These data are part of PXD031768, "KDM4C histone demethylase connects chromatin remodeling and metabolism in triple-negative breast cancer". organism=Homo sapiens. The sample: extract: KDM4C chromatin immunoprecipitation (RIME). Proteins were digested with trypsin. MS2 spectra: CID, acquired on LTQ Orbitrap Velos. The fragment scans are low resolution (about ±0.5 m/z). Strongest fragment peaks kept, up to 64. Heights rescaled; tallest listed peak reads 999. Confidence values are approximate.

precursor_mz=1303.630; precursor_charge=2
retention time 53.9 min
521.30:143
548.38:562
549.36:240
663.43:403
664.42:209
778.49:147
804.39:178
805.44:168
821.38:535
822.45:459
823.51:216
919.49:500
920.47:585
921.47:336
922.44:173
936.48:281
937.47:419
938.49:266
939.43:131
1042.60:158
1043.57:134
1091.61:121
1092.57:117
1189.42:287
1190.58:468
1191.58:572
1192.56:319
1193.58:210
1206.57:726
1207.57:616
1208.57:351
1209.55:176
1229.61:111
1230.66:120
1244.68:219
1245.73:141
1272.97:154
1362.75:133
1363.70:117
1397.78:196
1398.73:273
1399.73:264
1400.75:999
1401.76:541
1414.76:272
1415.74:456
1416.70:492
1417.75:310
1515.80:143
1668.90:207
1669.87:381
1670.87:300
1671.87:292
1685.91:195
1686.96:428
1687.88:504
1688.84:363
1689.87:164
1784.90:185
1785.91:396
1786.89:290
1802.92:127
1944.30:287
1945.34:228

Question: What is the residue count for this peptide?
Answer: A total of 19 residues.

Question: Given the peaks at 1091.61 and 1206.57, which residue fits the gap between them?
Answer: Subtraction gives 114.96, which matches the residue mass of aspartate (D) (115.03).

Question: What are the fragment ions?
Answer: y10+ (1400.75), b9+ (1206.57), b9+ isotope (1207.57), y3+ (548.38), y10+ isotope (1401.76), b5+ (821.38), y4+ (663.43), y14+ (1785.91), y13+ (1671.87), y14+ isotope (1786.89), y3+ isotope (549.36), y8+ (1244.68), y4+ isotope (664.42), b5-NH3+ (804.39), y7+ (1042.60), y5+ (778.49), y11+ (1515.80), b2+ (521.30), y8+ isotope (1245.73), b11+ (1362.75), b8+ (1091.61), b11+ isotope (1363.70)

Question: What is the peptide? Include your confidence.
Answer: [TMT6plex]-QYANDNGVDGVW[Oxidation]TYDDATK[TMT6plex]
Chance of being right: 90%

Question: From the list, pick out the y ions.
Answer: y3, y4, y5, y7, y8, y10, y11, y13 and y14.

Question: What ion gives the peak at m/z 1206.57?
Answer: Identity of m/z 1206.57: b9+ - the first 9 residues (QYANDNGVD), charge 1+.

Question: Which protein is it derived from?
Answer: Immunoglobulin G-binding protein G (spg, P06654, Streptococcus sp.), residues 328 to 346.